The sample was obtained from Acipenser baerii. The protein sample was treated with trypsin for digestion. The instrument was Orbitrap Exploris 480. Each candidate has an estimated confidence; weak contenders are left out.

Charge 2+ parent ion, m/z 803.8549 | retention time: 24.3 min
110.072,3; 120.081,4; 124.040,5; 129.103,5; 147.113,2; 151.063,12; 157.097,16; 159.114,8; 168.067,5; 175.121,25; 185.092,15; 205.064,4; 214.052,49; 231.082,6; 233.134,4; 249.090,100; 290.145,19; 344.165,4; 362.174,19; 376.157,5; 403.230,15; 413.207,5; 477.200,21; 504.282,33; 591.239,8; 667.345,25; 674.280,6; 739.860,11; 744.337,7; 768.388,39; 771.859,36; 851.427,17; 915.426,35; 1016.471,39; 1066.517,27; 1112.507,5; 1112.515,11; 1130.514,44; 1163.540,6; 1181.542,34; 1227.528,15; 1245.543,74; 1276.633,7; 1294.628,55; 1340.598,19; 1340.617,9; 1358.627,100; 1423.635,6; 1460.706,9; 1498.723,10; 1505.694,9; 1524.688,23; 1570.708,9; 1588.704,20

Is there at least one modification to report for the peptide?
Yes. Modification list: oxidation on M2 and oxidation on M7.

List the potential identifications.
1. TM[Oxidation]LDNTM[Oxidation]TYTLDR, 0.99

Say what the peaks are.
mz,ion
175.121,y1
290.145,y2
403.230,y3
504.282,y4
667.345,y5
768.388,y6
915.426,y7
1016.471,y8
1130.514,y9
1245.543,y10
1358.627,y11
249.090,b2
362.174,b3
477.200,b4
591.239,b5
851.427,y7-CH4SO
1066.517,y9-CH4SO
1112.507,y9-H2O
1181.542,y10-CH4SO
1227.528,y10-H2O
1294.628,y11-CH4SO
1340.617,y11-H2O
185.092,b2-CH4SO
231.082,b2-H2O
344.165,b3-H2O
674.280,b6-H2O
771.859,parent-CH4SO++
376.157,int(M[Oxidation]LD)

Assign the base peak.
Ion b2 is the peak at m/z 249.090: the first 2 residues (TM), charge 1+.